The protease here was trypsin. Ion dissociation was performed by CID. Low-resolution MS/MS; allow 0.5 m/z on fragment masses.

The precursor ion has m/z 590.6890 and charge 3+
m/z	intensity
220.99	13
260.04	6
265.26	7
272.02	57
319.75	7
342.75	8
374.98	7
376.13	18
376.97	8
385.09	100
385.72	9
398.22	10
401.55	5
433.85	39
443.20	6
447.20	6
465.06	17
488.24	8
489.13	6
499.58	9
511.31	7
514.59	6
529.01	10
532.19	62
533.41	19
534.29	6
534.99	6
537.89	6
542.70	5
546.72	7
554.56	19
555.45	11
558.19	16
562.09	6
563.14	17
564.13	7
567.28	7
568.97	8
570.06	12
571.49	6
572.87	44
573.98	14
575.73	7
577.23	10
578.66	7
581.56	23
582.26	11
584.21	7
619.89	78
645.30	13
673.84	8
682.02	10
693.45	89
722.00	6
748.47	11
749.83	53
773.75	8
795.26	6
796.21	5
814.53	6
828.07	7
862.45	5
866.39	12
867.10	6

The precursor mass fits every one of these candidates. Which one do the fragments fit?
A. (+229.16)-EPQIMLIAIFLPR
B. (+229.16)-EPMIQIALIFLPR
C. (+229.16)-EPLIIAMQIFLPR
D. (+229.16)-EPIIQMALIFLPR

C: (+229.16)-EPLIIAMQIFLPR. The b and y ion matches total 6 for A, 5 for B, 10 for C and 6 for D.

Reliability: 0.99
Fragment annotation: 272.02: y2, 385.09: y3, 433.85: b6++, 488.24: y8++, 532.19: y4, 563.14: b8++, 619.89: b9++, 645.30: y5, 693.45: b10++, 749.83: b11++, 866.39: b6